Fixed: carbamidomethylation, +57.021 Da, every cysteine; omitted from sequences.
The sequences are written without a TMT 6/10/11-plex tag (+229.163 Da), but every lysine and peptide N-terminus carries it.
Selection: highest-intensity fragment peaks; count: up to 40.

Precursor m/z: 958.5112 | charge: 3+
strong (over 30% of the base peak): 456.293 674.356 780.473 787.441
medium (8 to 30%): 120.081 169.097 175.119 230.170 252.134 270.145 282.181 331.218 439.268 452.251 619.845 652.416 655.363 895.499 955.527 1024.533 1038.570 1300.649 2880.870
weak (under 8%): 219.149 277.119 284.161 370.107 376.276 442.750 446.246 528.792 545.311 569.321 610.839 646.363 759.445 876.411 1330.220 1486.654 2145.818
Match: SEVEIPATVTAFVFEEDGAPVPALR [almost certain]
Mods: only the fixed ones
Elemental formula: C128[13C]4H206N29[15N]O41
Monoisotopic mass: 2872.5061 Da
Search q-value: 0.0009
Protein match: Beta-adducin (ADD2, P35612)
Position in protein: 396-420
Measured neutral mass: 2872.512 Da
Residues whose order the peaks leave open: S1-E2, P6-A7, T8-V13, F14-E15, G18-A19, P20-V21, P22-L24
Interpreted peaks: b5 (787.441), b4 (674.356), y8 (780.473), y4 (456.293), y6 (652.416), internal-PAT-H2O (252.134), y4-NH3 (439.268), b7 (955.527), internal-PA (169.097), y12 (1300.649), y1 (175.119), y9 (895.499), b8-H2O (1038.570), internal-PAT (270.145), F immonium (120.081), intact tag (230.170), internal-IPA (282.181), y10 (1024.533), a5 (759.445), b2 (446.246), b3 (545.311), internal-FE (277.119), a4 (646.363)

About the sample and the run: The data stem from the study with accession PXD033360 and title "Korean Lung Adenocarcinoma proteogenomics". The sample material stems from Homo sapiens. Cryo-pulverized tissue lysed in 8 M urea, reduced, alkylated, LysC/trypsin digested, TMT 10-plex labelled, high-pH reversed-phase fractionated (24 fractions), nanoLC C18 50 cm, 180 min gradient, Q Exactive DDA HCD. Conditions of this sample: material: lung tissue; clinical group: never-smoker lung adenocarcinoma without EGFR or ALK alteration; extract: tryptic peptides, high-pH reversed-phase fraction, global proteome; fraction: 8. Protease for the digest: trypsin. Instrument = Q Exactive; fragmentation = HCD.